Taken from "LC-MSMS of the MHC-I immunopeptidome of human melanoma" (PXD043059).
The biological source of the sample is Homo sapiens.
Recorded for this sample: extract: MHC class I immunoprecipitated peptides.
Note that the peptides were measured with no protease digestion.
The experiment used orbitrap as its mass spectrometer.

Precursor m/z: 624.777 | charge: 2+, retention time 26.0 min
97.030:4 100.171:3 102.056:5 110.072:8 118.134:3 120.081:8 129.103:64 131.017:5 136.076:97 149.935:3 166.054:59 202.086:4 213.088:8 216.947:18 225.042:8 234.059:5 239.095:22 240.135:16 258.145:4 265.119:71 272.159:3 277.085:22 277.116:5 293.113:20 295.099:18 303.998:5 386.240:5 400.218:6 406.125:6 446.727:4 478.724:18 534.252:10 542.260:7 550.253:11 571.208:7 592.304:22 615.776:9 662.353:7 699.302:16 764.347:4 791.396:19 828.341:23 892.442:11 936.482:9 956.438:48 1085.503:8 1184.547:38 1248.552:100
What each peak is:
166.054	y1
295.099	y2
571.208	y4
699.302	y5
828.341	y6
956.438	y7
478.724	y7^2
293.113	b2
550.253	b4
542.260	b8^2
277.085	y2-H2O
406.125	y3-H2O
764.347	y6-CH4SO
892.442	y7-CH4SO
446.727	y7-CH4SO^2
265.119	a2
615.776	precursor-H2O^2
1248.552	precursor
240.135	internal EK-H2O
258.145	internal EK
386.240	internal KEK
102.056	imm E
120.081	imm F
136.076	imm Y
Match: YEKEKFEEM[Oxidation] (confidence 0.99)
Measured neutral mass: 1247.539 Da